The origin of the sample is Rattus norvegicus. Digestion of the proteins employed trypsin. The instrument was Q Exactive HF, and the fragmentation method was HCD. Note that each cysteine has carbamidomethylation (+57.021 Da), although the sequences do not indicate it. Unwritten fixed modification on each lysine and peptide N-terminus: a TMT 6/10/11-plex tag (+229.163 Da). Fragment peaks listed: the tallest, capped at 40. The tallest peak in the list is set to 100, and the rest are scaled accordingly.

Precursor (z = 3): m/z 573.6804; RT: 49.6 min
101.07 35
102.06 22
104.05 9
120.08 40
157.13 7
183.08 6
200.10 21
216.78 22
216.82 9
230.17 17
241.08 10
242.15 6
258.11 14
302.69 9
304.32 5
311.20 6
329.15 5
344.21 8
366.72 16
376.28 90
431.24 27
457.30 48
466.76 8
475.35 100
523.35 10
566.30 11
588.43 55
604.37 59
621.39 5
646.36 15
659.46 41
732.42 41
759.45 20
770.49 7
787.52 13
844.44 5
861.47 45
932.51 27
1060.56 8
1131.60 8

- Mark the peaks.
  y1 +K	376.28
y2 +V	475.35
y3 +L	588.43
y4 +A	659.46
y5 +Q	787.52
b1 +N	344.21
b2 +I	457.30
b3 +F	604.37
b4 +Q	732.42
b5 +E	861.47
b6 +A	932.51
b7 +Q	1060.56
b8 +A	1131.60
y5-17	770.49
b5-17	844.44
internal AQ	200.10
internal QE	258.11
internal QEA	329.15
imm(Q)	101.07
imm(E)	102.06
imm(F)	120.08
whole tag	230.17

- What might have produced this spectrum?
  NIFQEAQALVK
Probability: 99%

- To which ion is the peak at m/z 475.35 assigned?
  m/z 475.35 is y2: the last 2 residues (VK), charge 1+.

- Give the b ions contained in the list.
  b1, b2, b3, b4, b5, b6, b7 and b8.

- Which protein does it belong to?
  BAG family molecular chaperone regulator 5 (Bag5, Q5QJC9), residues 96 to 106.

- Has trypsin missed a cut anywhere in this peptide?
  None were missed.